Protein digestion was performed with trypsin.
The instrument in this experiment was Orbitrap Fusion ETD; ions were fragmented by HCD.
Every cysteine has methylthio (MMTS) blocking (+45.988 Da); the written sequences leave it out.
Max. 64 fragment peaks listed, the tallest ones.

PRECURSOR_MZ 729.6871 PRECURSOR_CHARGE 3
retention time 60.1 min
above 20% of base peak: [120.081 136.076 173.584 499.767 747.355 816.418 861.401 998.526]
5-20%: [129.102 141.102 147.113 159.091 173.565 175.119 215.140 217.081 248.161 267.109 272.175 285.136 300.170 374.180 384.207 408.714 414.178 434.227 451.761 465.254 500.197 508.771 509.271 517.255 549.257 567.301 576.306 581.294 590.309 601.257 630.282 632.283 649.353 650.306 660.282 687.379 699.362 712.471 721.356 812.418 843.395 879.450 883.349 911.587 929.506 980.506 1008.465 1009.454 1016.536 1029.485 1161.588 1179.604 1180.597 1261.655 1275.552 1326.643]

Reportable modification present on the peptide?
Modifications to report: none.

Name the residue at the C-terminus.
Lysine (K)

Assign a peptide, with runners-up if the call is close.
LWLHHELSYFNPTDGETK
Chance of being right: 99%

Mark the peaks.
147.113 is y1, 248.161 is y2, 434.227 is y4, 549.257 is y5, 650.306 is y6, 747.355 is y7, 374.180 is y7^2, 861.401 is y8, 1008.465 is y9, 300.170 is b2, 687.379 is b5, 816.418 is b6, 408.714 is b6^2, 929.506 is b7, 465.254 is b7^2, 1016.536 is b8, 508.771 is b8^2, 1179.604 is b9, 590.309 is b9^2, 1326.643 is b10, 129.102 is y1-H2O, 632.283 is y6-H2O, 843.395 is y8-H2O, 998.526 is b8-H2O, 499.767 is b8-H2O^2, 1161.588 is b9-H2O, 581.294 is b9-H2O^2, 272.175 is a2, 217.081 is int. TD, 267.109 is int. HE, 517.255 is int. LHHE, 120.081 is imm(F), 136.076 is imm(Y), 159.091 is imm(W), 1180.597 is b9 isotope